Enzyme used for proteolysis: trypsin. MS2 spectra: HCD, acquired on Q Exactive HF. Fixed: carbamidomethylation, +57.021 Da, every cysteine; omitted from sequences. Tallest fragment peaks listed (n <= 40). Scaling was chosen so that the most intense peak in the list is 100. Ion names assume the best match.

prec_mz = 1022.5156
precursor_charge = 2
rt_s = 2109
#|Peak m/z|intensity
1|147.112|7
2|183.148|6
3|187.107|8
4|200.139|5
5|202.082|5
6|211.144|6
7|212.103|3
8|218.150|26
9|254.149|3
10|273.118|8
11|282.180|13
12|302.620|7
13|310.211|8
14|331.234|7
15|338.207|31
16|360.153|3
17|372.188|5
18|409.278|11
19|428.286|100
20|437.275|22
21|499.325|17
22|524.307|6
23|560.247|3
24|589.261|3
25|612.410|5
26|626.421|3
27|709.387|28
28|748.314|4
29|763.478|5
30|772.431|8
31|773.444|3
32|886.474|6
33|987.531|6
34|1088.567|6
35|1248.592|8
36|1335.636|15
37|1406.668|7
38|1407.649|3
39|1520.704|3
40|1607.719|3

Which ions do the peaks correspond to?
{"428.29": "y4", "338.21": "b3", "709.39": "b7", "218.15": "y2", "437.28": "b4", "499.33": "y5", "1335.64": "y12", "282.18": "int LAP", "409.28": "a4", "310.21": "a3", "1248.59": "y11", "273.12": "int SNA", "772.43": "y7", "187.11": "int VS", "331.23": "y3", "147.11": "y1", "1406.67": "y13", "886.47": "y8", "183.15": "int PL-CO", "987.53": "y9", "211.14": "int PL", "1088.57": "y10", "524.31": "b5", "202.08": "int SN", "612.41": "y6", "200.14": "y2-H2O", "372.19": "int VSNA", "1520.70": "y14", "1607.72": "y15", "360.15": "int SNAS"}

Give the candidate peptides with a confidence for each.
[Gln->pyro-Glu]-QLIVSNASCTTNCLAPLAK
Assignment confidence: confident

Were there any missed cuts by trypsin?
Count: 0.

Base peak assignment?
The identity of the m/z 428.286 peak is y4: the last 4 residues (PLAK), charge 1+.

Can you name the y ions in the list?
y1, y2, y3, y4, y5, y6, y7, y8, y9, y10, y11, y12, y13, y14 and y15.

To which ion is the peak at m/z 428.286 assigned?
Ion y4 is the peak at m/z 428.286: the last 4 residues (PLAK), charge 1+.